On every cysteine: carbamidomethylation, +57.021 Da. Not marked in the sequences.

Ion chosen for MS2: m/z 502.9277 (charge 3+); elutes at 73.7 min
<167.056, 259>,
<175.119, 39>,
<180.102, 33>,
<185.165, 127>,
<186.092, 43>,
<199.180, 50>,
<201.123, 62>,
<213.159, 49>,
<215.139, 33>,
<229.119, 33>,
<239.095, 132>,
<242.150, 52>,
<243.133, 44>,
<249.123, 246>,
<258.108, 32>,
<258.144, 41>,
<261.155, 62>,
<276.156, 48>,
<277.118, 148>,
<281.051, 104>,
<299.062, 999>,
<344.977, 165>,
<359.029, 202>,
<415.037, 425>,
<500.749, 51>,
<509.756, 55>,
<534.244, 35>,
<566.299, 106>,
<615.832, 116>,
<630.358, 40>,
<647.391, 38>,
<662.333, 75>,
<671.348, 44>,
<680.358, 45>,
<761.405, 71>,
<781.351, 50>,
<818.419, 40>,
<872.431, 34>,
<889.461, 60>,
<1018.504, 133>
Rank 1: FEVIEQVKEEEK (0.99)
Modified residues: none
Molecular formula: C67H107N15O24
Bonds covered: 9 of 11
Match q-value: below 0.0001
Protein: Folate-binding protein YgfZ (aq_2004, O67807)
Residues: 88-99
Explained peaks:
276.156: y2
534.244: y4
662.333: y5
761.405: y6
889.461: y7
1018.504: y8
509.756: y8²⁺
566.299: y9²⁺
615.832: y10²⁺
680.358: y11²⁺
277.118: b2
258.144: y2-H2O
872.431: y7-NH3
500.749: y8-H2O²⁺
671.348: y11-H2O²⁺
249.123: a2

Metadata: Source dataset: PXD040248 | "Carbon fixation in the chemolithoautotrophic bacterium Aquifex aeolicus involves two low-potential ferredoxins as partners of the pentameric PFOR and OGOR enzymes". organism=Aquifex aeolicus. Sample details: strain: VF5; material: cells; medium: SME mineral medium with thiosulfate under H2/CO2; time: late exponential phase; extract: total protein extract (5% SDS), S-Trap digestion. Proteins were cut into peptides with trypsin. MS instrument: Q Exactive | fragmentation: HCD.